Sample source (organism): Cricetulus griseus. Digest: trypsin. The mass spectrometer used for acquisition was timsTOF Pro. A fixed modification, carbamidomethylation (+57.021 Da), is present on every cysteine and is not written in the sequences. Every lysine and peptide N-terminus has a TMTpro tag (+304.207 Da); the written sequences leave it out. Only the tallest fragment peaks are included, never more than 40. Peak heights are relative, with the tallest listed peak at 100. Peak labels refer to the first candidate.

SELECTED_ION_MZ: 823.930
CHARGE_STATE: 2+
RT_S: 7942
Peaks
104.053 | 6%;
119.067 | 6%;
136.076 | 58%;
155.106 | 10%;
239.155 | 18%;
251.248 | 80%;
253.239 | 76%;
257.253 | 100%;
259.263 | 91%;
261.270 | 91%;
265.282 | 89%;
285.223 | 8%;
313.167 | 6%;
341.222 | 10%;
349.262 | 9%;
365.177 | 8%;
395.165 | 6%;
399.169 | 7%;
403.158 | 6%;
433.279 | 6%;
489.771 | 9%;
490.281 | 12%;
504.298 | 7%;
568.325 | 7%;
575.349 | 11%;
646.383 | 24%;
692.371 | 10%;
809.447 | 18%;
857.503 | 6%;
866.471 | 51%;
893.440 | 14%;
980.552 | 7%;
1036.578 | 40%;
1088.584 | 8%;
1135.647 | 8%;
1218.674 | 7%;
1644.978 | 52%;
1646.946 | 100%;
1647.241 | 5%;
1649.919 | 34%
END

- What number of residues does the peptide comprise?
  Peptide length = 13 residues.

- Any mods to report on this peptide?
  No, there is none to report.

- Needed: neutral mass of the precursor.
  In daltons, 1645.845, from (m/z − 1.00728) × 2.

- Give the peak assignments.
  433.279: b1, 575.349: b3, 646.383: b4, 809.447: b5, 866.471: b6, 1036.578: b8, 1135.647: b9, 104.053: M immonium, 136.076: Y immonium

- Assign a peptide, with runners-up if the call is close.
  {"QAAAYGLGVMAQY": "firm, 99%"}

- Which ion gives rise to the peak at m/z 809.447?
  At m/z 809.447: b5, corresponding to the first 5 residues (QAAAY), charge 1+.

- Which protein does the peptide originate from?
  Importin-5 (Ipo5, A0A9J7F3T2), residues 895 to 907; it is shared, with other genes numbering 1.

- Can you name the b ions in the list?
  b1, b3, b4, b5, b6, b8 and b9.